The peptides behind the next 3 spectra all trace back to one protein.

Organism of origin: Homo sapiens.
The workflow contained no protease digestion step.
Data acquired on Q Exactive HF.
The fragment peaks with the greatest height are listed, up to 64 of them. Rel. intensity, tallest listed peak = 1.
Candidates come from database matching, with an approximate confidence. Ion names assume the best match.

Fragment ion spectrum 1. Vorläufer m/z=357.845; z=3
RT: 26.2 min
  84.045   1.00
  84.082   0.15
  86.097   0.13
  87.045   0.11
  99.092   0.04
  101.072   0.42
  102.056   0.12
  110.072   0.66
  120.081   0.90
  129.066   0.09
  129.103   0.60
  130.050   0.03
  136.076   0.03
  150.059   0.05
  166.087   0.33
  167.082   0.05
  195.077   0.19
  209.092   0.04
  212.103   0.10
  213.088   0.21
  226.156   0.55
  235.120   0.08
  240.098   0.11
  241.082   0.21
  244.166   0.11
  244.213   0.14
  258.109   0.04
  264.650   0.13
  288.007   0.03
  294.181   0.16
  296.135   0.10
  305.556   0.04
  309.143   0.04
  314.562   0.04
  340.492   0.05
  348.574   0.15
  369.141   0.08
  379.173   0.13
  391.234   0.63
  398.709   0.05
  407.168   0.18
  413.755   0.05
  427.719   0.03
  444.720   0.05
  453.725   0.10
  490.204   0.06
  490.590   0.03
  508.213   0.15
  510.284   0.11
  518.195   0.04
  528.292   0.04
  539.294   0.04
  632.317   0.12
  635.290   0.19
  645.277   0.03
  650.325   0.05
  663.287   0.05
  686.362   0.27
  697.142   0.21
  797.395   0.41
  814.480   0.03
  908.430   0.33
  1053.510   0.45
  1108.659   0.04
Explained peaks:
ion	m/z
imm(E-H2O)	84.045
imm(F)	120.081
imm(H)	110.072
y3+	391.234
internal-PK	226.156
a1+	101.072
y7-NH3+	797.395
y1+	166.087
y6+	686.362
b2-NH3+	241.082
y2+	294.181
imm(K-NH3)	84.082
y4++	264.650
imm(E)	102.056
y4-H2O+	510.284
b2-H2O+	240.098
b8++	453.725
internal-GTH	296.135
internal-HP	235.120
b3-NH3+	369.141
y7-H2O++	398.709
b8-H2O++	444.720
b6-H2O+	663.287
y4+	528.292
b2+	258.109
Candidate: QEQGTHPKF - 99%

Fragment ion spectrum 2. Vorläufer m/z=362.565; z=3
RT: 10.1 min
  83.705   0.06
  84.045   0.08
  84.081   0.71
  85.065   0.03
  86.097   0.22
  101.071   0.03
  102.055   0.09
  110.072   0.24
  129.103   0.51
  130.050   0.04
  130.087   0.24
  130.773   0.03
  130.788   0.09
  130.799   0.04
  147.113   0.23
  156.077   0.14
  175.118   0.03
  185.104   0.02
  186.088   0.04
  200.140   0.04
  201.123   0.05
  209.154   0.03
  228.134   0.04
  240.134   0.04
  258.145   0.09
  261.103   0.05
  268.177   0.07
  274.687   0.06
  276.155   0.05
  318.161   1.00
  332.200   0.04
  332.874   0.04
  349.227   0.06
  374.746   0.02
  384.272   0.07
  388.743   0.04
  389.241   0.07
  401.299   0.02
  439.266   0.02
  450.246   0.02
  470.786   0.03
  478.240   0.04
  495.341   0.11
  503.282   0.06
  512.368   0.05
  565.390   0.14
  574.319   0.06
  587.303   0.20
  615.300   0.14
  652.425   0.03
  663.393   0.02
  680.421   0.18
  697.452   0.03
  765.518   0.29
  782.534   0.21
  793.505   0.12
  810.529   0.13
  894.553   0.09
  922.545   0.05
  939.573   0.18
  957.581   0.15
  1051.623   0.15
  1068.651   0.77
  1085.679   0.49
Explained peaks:
ion	m/z
imm(K-NH3)	84.081
y1-H2O+	129.103
p+	1085.679
y1-NH3+	130.087
y1+	147.113
imm(L/I)	86.097
a7+	782.534
b6-NH3+	680.421
b8+	939.573
y8+	957.581
b5-H2O+	565.390
b7+	810.529
b7-NH3+	793.505
b4-NH3+	495.341
imm(E)	102.055
y2-H2O+	258.145
imm(E-H2O)	84.045
b2-NH3+	268.177
b3+	384.272
y3+	389.241
y5+	574.319
y4+	503.282
b6++	349.227
y2+	276.155
b8-NH3+	922.545
b4+	512.368
y8-NH3++	470.786
b6+	697.452
Candidate: KRVKANLEK - 99%

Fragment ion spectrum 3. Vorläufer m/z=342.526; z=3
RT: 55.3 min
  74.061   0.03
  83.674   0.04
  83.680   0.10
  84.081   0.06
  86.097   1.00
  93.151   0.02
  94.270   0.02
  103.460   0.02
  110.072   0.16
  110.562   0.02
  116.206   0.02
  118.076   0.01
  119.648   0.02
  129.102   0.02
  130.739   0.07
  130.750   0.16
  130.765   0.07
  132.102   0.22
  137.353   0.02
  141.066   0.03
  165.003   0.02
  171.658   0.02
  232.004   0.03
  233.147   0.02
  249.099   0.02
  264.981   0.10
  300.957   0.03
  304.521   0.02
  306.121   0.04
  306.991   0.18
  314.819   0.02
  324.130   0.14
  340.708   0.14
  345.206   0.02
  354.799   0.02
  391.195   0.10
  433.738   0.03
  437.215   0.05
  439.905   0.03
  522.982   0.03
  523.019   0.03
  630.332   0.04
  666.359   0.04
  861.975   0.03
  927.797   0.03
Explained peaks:
ion	m/z
imm(L/I)	86.097
y1+	132.102
imm(H)	110.072
b3+	324.130
b7++	391.195
imm(K-NH3)	84.081
b4+	437.215
b3-H2O+	306.121
b6+	666.359
imm(T)	74.061
Candidate: GEHLKTDLL - 99%

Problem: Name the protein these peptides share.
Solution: Myosin-9 (MYH9, P35579).